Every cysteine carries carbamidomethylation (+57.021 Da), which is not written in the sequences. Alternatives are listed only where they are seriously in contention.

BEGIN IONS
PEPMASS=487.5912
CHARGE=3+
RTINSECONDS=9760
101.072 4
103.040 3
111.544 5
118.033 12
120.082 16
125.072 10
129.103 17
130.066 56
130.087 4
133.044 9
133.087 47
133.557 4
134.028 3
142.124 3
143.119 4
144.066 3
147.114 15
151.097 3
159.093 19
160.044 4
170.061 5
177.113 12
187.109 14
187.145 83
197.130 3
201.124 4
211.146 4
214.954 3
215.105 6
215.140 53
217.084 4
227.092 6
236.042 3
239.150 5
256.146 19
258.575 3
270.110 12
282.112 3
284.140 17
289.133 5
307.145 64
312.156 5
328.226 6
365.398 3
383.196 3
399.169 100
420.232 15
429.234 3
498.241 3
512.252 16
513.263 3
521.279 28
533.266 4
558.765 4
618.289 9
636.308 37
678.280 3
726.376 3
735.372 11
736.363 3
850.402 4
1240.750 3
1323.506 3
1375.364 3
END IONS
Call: TIIPWDVDTICK (99%)
Mods: only the fixed ones | Formula: C66H105N15O20S | Theoretical neutral mass: 1459.7381 Da | Bonds covered: 9 of 11 | From protein: 2-oxoisovalerate dehydrogenase subunit beta, mitochondrial (BCKDHB, P21953) | Position in protein: 306-317 | Observed mass: 1459.752 Da | Order not shown by the fragments: T1-I2, P4-W5
Explained peaks:
| m/z | ion |
|---|---|
| 129.103 | y1-H2O+ |
| 130.087 | y1-NH3+ |
| 133.044 | imm. C(cam) |
| 147.114 | y1+ |
| 159.093 | imm. W |
| 187.109 | internal DV-CO |
| 187.145 | a2+ |
| 197.130 | b2-H2O+ |
| 211.146 | internal IP |
| 215.105 | internal DV |
| 215.140 | b2+ |
| 217.084 | internal DT |
| 256.146 | internal PW-CO |
| 284.140 | internal PW |
| 289.133 | y2-H2O+ |
| 307.145 | y2+ |
| 328.226 | b3+ |
| 399.169 | internal PWD |
| 420.232 | y3+ |
| 429.234 | internal VDTI |
| 498.241 | internal PWDV |
| 512.252 | internal IPWD |
| 521.279 | y4+ |
| 558.765 | y9-NH3++ |
| 618.289 | y5-H2O+ |
| 636.308 | y5+ |
| 735.372 | y6+ |
| 850.402 | y7+ |

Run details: The sample derives from Homo sapiens. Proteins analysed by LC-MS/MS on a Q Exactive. Sample details: method: Q Exactive, LC-MS/MS. enzyme=trypsin. The experiment used HCD for fragmentation.